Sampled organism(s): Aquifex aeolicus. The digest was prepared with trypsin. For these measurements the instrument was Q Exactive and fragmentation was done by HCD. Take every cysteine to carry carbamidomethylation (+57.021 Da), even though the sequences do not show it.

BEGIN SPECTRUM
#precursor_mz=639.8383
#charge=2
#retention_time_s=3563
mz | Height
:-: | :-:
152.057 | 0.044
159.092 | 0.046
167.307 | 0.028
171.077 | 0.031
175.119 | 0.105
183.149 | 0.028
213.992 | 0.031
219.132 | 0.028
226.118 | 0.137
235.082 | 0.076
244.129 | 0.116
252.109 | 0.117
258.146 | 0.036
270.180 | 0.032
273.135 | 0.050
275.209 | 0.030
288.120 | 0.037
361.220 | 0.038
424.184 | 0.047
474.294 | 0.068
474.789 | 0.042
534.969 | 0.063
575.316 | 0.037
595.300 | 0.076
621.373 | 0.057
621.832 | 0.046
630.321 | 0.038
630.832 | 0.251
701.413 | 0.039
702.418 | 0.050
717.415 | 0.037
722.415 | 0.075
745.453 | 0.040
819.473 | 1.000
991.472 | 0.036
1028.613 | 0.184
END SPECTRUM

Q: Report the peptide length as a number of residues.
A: 11 residues long.

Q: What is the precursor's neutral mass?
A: Taking the proton mass 1.00728 off the m/z and then multiplying by 2 gives 1277.662 Da.

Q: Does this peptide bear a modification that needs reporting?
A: None.

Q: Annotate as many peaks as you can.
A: y1+ 175.119; y3+ 361.220; y5+ 621.373; y6+ 722.415; y7+ 819.473; y10++ 575.316; p-H2O++ 630.832; int. DK 244.129

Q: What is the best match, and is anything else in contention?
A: ESDKPTFISVR
Confidence in the match: 0.99

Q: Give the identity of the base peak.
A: Ion y7+ is the peak at m/z 819.473: the last 7 residues (PTFISVR), charge 1+.

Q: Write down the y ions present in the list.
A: y1, y3, y5, y6, y7 and y10.